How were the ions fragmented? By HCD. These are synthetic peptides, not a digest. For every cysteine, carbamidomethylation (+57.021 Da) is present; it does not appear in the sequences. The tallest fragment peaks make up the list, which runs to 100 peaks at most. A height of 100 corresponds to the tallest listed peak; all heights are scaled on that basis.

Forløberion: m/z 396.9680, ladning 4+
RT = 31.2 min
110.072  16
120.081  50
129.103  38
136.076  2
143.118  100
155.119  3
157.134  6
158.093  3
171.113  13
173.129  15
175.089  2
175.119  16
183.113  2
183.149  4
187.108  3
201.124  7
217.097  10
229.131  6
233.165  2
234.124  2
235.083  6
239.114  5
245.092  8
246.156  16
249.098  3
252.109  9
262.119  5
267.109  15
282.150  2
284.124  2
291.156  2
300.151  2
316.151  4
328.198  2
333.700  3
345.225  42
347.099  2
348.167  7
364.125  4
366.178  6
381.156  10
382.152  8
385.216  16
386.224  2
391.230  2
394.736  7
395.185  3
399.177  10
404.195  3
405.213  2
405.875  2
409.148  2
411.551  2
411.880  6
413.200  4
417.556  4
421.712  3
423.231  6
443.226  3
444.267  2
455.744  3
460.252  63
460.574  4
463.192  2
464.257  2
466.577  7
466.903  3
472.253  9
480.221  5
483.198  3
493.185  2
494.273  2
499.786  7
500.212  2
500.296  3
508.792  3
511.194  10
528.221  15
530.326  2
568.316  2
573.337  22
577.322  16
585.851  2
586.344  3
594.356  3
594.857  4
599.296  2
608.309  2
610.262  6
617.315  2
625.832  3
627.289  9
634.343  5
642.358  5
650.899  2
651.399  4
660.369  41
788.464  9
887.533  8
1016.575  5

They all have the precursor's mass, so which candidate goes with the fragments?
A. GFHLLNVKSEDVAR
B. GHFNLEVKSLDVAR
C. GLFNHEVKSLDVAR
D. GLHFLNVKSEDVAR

C.

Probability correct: 0.99
Matched peaks: 110.072 -> Imm-H; 120.081 -> Imm-F; 143.118 -> a2; 158.093 -> y1-NH3; 171.113 -> b2; 173.129 -> internal SL-CO; 175.119 -> y1; 183.113 -> internal SL-H2O; 201.124 -> internal SL; 229.131 -> y2-NH3; 234.124 -> internal FN-CO; 239.114 -> internal HE-CO; 246.156 -> y2; 249.098 -> internal HE-H2O; 252.109 -> internal NH; 262.119 -> internal FN; 267.109 -> internal HE; 316.151 -> internal SLD; 328.198 -> y3-NH3; 345.225 -> y3; 348.167 -> internal HEV-H2O; 366.178 -> internal HEV; 385.216 -> y10 3+; 386.224 -> y7-NH3 2+; 394.736 -> y7 2+; 399.177 -> internal FNH; 423.231 -> y11 3+; 443.226 -> y4-NH3; 444.267 -> y8 2+; 460.252 -> y4; 472.253 -> y12 3+; 480.221 -> internal NHEV; 494.273 -> internal HEVK; 499.786 -> y9-H2O 2+; 508.792 -> y9 2+; 528.221 -> internal FNHE; 568.316 -> y10-H2O 2+; 573.337 -> y5; 577.322 -> y10 2+; 625.832 -> y11-NH3 2+; 634.343 -> y11 2+; 642.358 -> y6-H2O; 660.369 -> y6; 788.464 -> y7; 887.533 -> y8; 1016.575 -> y9